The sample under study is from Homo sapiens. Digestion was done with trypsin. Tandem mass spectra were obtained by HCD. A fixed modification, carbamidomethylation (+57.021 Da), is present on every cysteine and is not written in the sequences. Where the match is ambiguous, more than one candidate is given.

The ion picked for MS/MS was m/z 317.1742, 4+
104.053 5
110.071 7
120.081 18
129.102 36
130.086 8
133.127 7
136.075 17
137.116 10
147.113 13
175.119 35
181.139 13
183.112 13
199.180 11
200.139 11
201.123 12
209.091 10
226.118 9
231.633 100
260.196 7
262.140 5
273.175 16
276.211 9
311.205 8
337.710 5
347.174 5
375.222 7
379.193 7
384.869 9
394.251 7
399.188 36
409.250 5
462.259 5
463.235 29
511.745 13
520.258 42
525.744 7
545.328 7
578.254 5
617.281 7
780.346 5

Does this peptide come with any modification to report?
None to report.

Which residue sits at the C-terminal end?
Arginine, i.e. R.

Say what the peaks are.
175.12 -> y1, 462.26 -> y3, 231.63 -> y3^2, 399.19 -> y6^2, 463.24 -> y7^2, 520.26 -> y8^2, 347.17 -> y8^3, 384.87 -> y9^3, 617.28 -> y5-NH3, 780.35 -> y6-NH3, 511.75 -> y8-NH3^2, 199.18 -> a2, 104.05 -> M immonium, 136.08 -> Y immonium

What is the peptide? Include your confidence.
ILNKYGDMRR (99%)

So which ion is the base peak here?
m/z: 231.633 | Ion: y3^2 | Description: the last 3 residues (MRR), charge 2+